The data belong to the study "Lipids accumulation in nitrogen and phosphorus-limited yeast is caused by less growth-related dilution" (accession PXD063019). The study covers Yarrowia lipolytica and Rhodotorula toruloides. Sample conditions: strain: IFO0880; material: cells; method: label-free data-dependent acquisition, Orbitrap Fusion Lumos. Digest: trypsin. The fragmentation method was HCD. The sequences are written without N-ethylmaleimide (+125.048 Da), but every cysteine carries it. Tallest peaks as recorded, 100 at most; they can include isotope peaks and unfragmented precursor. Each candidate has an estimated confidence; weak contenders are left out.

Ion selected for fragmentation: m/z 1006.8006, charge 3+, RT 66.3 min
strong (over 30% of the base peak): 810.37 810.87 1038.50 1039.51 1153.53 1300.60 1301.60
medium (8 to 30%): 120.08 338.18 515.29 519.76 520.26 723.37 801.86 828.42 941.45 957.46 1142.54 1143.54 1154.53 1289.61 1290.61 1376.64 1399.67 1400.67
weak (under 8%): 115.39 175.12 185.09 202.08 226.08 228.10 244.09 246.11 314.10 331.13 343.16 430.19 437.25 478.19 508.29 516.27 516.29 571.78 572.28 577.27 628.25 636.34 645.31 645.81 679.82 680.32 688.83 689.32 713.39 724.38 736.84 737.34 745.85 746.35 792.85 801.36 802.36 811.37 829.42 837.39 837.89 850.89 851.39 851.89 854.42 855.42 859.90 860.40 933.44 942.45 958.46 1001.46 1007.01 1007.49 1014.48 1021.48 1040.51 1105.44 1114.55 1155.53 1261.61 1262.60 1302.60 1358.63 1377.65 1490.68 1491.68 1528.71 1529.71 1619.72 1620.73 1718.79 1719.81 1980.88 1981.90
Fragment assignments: [(175.12, "y1"), (338.18, "y2"), (437.25, "y3"), (508.29, "y4"), (636.34, "y5"), (723.37, "y6"), (854.42, "y7"), (941.45, "y8"), (1038.50, "y9"), (519.76, "y9(2+)"), (1153.53, "y10"), (577.27, "y10(2+)"), (1300.60, "y11"), (1399.67, "y12"), (1528.71, "y13"), (246.11, "b3"), (515.29, "b5"), (713.39, "b7"), (828.42, "b8"), (957.46, "b9"), (1014.48, "b10"), (1142.54, "b11"), (571.78, "b11(2+)"), (1289.61, "b12"), (645.31, "b12(2+)"), (1376.64, "b13"), (688.83, "b13(2+)"), (1490.68, "b14"), (745.85, "b14(2+)"), (1619.72, "b15"), (810.37, "b15(2+)"), (1718.79, "b16"), (859.90, "b16(2+)"), (933.44, "b17(2+)"), (1980.88, "b18"), (837.39, "y7-NH3"), (1021.48, "y9-NH3"), (228.10, "b3-H2O"), (1358.63, "b13-H2O"), (679.82, "b13-H2O(2+)"), (736.84, "b14-H2O(2+)"), (801.36, "b15-H2O(2+)"), (801.86, "b15-NH3(2+)"), (850.89, "b16-H2O(2+)"), (851.39, "b16-NH3(2+)"), (1114.55, "a11"), (185.09, "internal-PS"), (202.08, "internal-SN"), (226.08, "internal-NE-H2O"), (244.09, "internal-NE"), (331.13, "internal-SNE"), (343.16, "internal-NEV"), (430.19, "internal-SNEV"), (478.19, "internal-FSNE"), (120.08, "imm(F)"), (520.26, "y9(2+) iso1"), (572.28, "b11(2+) iso1"), (645.81, "b12(2+) iso1"), (680.32, "b13-H2O(2+) iso1"), (689.32, "b13(2+) iso1"), (724.38, "y6 iso1"), (737.34, "b14-H2O(2+) iso1"), (746.35, "b14(2+) iso1"), (802.36, "b15-NH3(2+) iso1"), (810.87, "b15(2+) iso1"), (811.37, "b15(2+) iso2"), (829.42, "b8 iso1"), (851.89, "b16-NH3(2+) iso1"), (855.42, "y7 iso1"), (860.40, "b16(2+) iso1"), (942.45, "y8 iso1"), (958.46, "b9 iso1"), (1039.51, "y9 iso1"), (1040.51, "y9 iso2"), (1143.54, "b11 iso1"), (1154.53, "y10 iso1"), (1155.53, "y10 iso2"), (1290.61, "b12 iso1"), (1301.60, "y11 iso1"), (1302.60, "y11 iso2"), (1377.65, "b13 iso1"), (1400.67, "y12 iso1"), (1491.68, "b14 iso1"), (1529.71, "y13 iso1"), (1620.73, "b15 iso1"), (1719.81, "b16 iso1"), (1981.90, "b18 iso1")]
Interpretation: SSALRPTDEGQFSNEVFDPSMSQAVYR [99%]
Modified residues: none | Elemental formula: C129H196N36O46S | Explained intensity: 96% | Backbone bonds with an ion: 22 of 26 | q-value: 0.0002